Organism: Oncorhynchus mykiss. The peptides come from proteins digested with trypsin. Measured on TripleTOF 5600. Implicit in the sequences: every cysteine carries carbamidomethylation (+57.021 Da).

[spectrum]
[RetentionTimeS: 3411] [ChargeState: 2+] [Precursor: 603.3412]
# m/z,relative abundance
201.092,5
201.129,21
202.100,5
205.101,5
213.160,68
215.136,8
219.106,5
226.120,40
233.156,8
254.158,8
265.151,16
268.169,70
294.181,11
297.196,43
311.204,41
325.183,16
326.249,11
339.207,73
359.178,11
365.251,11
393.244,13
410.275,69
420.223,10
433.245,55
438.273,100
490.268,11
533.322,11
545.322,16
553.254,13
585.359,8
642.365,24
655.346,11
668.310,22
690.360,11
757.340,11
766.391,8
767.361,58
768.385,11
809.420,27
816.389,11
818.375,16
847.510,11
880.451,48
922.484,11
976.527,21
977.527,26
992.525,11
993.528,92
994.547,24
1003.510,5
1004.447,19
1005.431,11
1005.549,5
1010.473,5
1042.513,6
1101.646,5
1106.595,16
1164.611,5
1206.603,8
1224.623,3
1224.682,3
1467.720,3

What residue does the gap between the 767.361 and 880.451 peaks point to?
Observed difference: 113.090. Matching residue: leucine or isoleucine (L/I). Residue mass: 113.084.

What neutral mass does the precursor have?
The calculation (m/z − 1.00728) × 2 returns 1204.668 Da.

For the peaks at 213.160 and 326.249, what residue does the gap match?
Gap: 113.089 | Match: leucine or isoleucine (L/I) | Residue mass: 113.084

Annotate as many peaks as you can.
y4 at 553.254, y6 at 767.361, y7 at 880.451, y8 at 993.528, y9 at 1106.595, b2 at 213.160, b3 at 326.249, y3-H2O at 420.223

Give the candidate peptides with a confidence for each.
VLLLVDDQYK
Match confidence: 0.99

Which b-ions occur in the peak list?
b2 and b3.